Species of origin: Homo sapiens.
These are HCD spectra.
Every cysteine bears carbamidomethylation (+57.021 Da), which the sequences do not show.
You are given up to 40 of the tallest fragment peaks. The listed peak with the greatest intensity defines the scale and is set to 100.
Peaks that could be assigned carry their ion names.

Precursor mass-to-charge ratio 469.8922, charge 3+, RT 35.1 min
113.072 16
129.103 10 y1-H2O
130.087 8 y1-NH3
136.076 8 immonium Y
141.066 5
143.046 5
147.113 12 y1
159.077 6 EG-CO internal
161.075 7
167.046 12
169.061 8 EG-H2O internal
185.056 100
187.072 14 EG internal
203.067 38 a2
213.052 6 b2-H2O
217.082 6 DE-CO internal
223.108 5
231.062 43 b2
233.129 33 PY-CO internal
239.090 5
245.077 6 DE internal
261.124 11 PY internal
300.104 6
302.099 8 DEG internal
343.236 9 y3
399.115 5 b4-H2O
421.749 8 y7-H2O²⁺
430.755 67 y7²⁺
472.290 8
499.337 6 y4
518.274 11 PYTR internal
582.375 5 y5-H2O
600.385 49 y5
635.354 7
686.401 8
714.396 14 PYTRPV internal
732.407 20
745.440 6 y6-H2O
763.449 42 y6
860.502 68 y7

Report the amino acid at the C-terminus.
Lysine, i.e. K.

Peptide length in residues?
Peptide length = 12 residues.

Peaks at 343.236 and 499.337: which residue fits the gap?
The gap comes to 156.101. The residue that fits is arginine (R), residue mass 156.101.

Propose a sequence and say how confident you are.
DDEGMPYTRPVK
Conf.: secure, 99%

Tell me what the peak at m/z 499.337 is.
That's y4 at m/z 499.337, in other words the last 4 residues (RPVK), charge 1+.